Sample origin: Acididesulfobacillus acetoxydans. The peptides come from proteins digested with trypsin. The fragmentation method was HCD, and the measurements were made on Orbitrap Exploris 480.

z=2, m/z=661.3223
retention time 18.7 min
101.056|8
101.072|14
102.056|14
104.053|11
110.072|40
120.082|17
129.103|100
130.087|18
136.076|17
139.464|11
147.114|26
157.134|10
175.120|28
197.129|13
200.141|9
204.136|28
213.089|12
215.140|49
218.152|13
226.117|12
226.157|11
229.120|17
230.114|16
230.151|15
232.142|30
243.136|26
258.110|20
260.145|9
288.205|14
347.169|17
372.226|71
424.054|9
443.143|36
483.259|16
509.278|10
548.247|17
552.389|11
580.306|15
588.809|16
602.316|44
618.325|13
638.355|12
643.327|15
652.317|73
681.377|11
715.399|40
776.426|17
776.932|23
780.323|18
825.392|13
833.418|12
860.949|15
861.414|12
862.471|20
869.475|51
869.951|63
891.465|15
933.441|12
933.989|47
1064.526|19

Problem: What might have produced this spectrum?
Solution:
  QESDFLTEPAGK | 99%

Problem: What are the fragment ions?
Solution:
mz,ion
129.103,y1-H2O
652.317,precursor-H2O(2+)
372.226,y4
602.316,y6
715.399,y7
443.143,b4-NH3
204.136,y2
147.114,y1
258.110,b2
862.471,y8
1064.526,y10
130.087,y1-NH3
120.082,Imm-F
230.114,a2
483.259,y5-H2O
101.072,a1
102.056,Imm-E

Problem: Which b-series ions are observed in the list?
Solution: b2.

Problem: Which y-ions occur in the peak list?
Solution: y1, y2, y4, y6, y7, y8 and y10.